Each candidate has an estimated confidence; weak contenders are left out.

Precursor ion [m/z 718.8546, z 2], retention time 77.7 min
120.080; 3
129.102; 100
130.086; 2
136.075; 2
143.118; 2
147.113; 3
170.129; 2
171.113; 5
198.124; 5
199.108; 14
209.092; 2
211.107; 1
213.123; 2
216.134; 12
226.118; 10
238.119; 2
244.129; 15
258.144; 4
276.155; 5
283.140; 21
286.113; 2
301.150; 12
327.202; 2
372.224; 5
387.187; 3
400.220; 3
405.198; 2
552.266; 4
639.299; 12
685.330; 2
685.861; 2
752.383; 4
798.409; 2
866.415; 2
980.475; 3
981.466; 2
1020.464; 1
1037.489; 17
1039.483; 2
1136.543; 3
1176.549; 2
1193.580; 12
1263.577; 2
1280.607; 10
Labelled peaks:
a1+	129.102
b3-H2O+	283.140
y9+	1037.489
b2+	244.129
a2+	216.134
b3+	301.150
y11+	1193.580
y5+	639.299
y12+	1280.607
b2-H2O+	226.118
y2+	276.155
a4+	372.224
y2-H2O+	258.144
y4+	552.266
y6+	752.383
y3-H2O+	387.187
y1+	147.113
b4+	400.220
y8+	980.475
immonium F	120.080
y1-NH3+	130.086
y12-NH3+	1263.577
y3+	405.198
b8+	798.409
y11-NH3+	1176.549
b7+	685.330
internal GNN	286.113
y9-NH3+	1020.464
Best match: [+57.0215]-VSGVGNNISFEEK
Conf.: 85%
Modifications: carbamidomethylation on the N-terminus
Formula: C61H97N17O23
Error: +0.2 ppm
Intensity explained: 84%
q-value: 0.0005
Observed mass: 1435.695 Da
Order not shown by the fragments: none

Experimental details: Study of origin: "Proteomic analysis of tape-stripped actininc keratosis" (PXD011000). Source species: Homo sapiens. Recorded for this sample: material: tape-stripped skin stratum corneum; clinical group: normal skin. The digesting enzyme was trypsin. The measurements used Q Exactive as the mass spectrometer and HCD for fragmentation.